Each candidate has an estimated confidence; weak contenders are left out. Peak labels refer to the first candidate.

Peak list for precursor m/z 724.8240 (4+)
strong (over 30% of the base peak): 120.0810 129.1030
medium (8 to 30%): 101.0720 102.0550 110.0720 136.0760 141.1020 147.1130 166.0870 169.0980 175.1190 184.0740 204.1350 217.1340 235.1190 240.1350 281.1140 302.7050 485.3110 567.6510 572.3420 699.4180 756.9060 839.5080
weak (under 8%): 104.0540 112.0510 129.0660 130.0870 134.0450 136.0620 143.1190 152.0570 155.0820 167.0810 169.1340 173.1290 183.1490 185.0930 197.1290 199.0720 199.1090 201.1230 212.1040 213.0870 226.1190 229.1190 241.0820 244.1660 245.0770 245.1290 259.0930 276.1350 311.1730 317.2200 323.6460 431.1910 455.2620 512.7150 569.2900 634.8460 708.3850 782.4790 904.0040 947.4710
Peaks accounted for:
* 147.1130 = y1 +K
* 204.1350 = y2 +G
* 317.2200 = y3 +L
* 485.3110 = y5 +PA
* 572.3420 = y6 +S
* 782.4790 = y8 +PI
* 839.5080 = y9 +G
* 634.8460 = y13++
* 708.3850 = y14++ +F
* 756.9060 = y15++ +P
* 129.1030 = y1-H2O
* 130.0870 = y1-NH3
* 240.1350 = b2-H2O
* 311.1730 = b3-H2O
* 102.0550 = a1
* 431.1910 = int(DPFA)
* 101.0720 = Q immonium
* 120.0810 = F immonium
Proposed peptides: {"EKAEEQS(+79.97)EEEDPFADDKGPISPALGK": "90%"}
Formula: C120H187N30O51P
Theoretical neutral mass: 2895.2699 Da
Precursor error: -1.0 ppm
Matched intensity: 47%
Bonds covered: 10 of 25
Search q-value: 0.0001
Protein match: MHD domain-containing protein (NCU04427, Q7RZ47)
Residues whose order the peaks leave open: E1-D11, A14-K17, P19-I20, P22-A23

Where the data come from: This sample is of Neurospora crassa origin. Sample details: strain: FGSC 2489; genotype: wild type; medium: Vogel's salts, pre-grown on 2% sucrose; treatment: D-galacturonic acid + L-rhamnose; dose: 1 mM each; time: 2 minute; extract: IMAC phosphopeptide enrichment. Proteolysis was carried out with trypsin. The peptides were measured on Q Exactive.